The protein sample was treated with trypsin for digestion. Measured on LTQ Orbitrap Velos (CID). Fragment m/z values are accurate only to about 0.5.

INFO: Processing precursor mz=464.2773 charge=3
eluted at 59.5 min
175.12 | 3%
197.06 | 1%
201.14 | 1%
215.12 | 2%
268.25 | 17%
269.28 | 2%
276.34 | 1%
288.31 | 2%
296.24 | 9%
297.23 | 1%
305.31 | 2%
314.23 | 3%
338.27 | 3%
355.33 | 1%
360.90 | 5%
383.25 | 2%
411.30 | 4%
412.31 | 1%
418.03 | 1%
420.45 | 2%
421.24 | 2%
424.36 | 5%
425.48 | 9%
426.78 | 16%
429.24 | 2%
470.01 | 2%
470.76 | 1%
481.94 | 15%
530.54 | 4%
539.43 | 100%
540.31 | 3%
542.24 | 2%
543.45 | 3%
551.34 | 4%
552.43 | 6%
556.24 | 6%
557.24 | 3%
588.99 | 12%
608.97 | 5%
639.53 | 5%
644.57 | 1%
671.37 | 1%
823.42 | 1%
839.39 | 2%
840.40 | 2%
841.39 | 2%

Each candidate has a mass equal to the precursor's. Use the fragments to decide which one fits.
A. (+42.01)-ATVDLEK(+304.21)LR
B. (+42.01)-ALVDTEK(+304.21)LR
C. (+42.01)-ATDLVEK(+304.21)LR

It's A: (+42.01)-ATVDLEK(+304.21)LR. The b and y ions that match come to 15 for A, 9 for B and 11 for C.

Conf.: 99%
Identified fragments:
| m/z | ion |
|---|---|
| 175.12 | y1 |
| 288.31 | y2 |
| 296.24 | b3-H2O |
| 314.23 | b3 |
| 360.90 | y3^2 |
| 425.48 | y4^2 |
| 426.78 | y8^3 |
| 481.94 | y5^2 |
| 539.43 | y6^2 |
| 543.45 | b7-H2O^2 |
| 552.43 | b7^2 |
| 588.99 | y7^2 |
| 608.97 | b8^2 |
| 639.53 | y8^2 |